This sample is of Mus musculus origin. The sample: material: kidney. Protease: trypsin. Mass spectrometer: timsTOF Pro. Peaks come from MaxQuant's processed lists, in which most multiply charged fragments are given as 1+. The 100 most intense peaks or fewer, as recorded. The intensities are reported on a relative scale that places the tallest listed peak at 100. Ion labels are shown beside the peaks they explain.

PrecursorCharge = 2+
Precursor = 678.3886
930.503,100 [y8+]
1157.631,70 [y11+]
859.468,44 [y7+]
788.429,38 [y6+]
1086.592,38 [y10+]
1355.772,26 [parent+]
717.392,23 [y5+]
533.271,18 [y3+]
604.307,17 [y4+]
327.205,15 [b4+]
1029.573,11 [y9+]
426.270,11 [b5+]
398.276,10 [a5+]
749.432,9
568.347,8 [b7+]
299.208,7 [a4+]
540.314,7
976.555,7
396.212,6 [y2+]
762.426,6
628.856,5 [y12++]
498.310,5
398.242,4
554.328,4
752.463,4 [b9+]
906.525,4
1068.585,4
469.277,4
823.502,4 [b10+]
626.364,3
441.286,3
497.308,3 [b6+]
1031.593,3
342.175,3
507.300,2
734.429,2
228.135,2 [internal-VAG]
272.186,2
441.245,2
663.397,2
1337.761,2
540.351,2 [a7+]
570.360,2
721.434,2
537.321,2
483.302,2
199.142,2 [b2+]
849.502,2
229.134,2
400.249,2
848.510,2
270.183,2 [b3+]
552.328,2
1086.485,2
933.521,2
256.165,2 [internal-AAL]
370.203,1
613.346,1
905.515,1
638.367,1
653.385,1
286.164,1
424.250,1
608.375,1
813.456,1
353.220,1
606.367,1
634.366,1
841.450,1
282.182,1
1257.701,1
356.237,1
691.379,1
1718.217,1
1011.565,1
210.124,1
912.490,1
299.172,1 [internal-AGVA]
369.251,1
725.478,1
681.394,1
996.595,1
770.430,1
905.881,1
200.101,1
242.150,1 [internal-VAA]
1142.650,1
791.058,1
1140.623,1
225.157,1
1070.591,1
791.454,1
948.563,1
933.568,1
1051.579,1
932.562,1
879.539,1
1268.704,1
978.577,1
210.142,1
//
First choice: VVAGVAAALAHK(hib)Y
Conf.: 0.90
Modified residues: hydroxyisobutyrylation on K12
Formula: C63H102N16O17
Monoisotopic mass: 1354.7609 Da
Precursor error: +1.3 ppm
Share of listed intensity explained: 77%
Cleavages seen: 11 of 12
Residues whose order the peaks leave open: K12-Y13